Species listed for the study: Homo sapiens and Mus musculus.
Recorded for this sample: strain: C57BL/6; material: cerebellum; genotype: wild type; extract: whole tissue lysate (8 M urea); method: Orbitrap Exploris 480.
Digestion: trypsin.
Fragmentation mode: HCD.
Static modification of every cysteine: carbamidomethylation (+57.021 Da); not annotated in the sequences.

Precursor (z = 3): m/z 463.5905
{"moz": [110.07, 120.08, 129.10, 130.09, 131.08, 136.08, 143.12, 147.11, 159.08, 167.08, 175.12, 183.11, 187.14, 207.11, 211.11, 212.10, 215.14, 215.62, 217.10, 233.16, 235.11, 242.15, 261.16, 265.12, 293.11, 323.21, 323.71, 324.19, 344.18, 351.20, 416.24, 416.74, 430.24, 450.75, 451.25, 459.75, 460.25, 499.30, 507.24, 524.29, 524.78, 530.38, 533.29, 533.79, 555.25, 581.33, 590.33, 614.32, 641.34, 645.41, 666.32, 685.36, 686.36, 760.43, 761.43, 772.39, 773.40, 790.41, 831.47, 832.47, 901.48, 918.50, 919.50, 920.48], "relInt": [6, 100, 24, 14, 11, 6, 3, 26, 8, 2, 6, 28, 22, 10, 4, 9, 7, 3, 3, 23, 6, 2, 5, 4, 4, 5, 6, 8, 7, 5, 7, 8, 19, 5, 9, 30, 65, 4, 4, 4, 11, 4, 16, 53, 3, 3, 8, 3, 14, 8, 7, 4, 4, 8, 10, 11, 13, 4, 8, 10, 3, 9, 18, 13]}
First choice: (pyro)-QVLFSADDRVKK [high]
Modifications: cyclisation to pyroglutamate on the N-terminus
Theoretical neutral mass: 1387.7460 Da
Matched intensity: 50%
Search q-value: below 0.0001
Assignments: 147.11 y1, 530.38 y4, 645.41 y5, 323.21 y5++, 760.43 y6, 831.47 y7, 416.24 y7++, 918.50 y8, 459.75 y8++, 533.29 y9++, 211.11 b2, 324.19 b3, 129.10 y1-H2O, 130.09 y1-NH3, 901.48 y8-NH3, 450.75 y8-H2O++, 524.29 y9-H2O++, 183.11 a2, 131.08 int(SA-CO), 159.08 int(SA), 207.11 int(FS-CO), 217.10 int(FS-H2O), 233.16 int(LF-CO), 235.11 int(FS), 261.16 int(LF), 499.30 int(DRVK), 120.08 immonium F
Further peaks fit a co-eluting peptide: TIEYLQPNPASR, charge 3, m/z 463.58; its peaks: 175.12 y1, 215.14 b2, 344.18 b3, 430.24 y4, 507.24 b4, 641.34 y6